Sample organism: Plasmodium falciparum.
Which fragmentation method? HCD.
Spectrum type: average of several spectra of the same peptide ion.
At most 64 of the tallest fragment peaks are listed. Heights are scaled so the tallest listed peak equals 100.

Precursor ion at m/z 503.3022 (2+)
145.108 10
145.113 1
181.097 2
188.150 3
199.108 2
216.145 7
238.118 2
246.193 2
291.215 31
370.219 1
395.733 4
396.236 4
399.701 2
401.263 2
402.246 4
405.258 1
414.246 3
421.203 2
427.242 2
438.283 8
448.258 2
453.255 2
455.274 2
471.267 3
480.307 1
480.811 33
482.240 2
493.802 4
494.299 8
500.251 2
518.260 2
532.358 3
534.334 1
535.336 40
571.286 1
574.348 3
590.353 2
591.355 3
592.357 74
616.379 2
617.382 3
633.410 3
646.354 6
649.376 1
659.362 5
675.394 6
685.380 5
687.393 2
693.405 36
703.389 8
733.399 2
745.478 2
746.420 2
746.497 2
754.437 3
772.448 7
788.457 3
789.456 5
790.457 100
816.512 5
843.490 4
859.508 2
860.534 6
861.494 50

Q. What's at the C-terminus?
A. Lysine, written K.

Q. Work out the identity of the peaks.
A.
m/z 291.215: y1
m/z 438.283: y2
m/z 535.336: y3
m/z 592.357: y4
m/z 693.405: y5
m/z 790.457: y6
m/z 395.733: y6²⁺
m/z 216.145: b1
m/z 414.246: b3
m/z 471.267: b4
m/z 574.348: y4-H2O
m/z 675.394: y5-H2O
m/z 772.448: y6-H2O
m/z 396.236: b3-H2O
m/z 453.255: b4-H2O
m/z 188.150: a1
m/z 494.299: parent-H2O²⁺
m/z 181.097: int PT-H2O
m/z 199.108: int PT
m/z 500.251: int PTGPF
m/z 145.108: tag ion

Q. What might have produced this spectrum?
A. [iTRAQ4plex]-APTGPFK[iTRAQ4plex]
How sure: 99%

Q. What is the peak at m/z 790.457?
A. You are looking at y6 at m/z 790.457, which corresponds to the last 6 residues (PTGPFK), charge 1+.

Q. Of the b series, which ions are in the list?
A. b1, b3 and b4.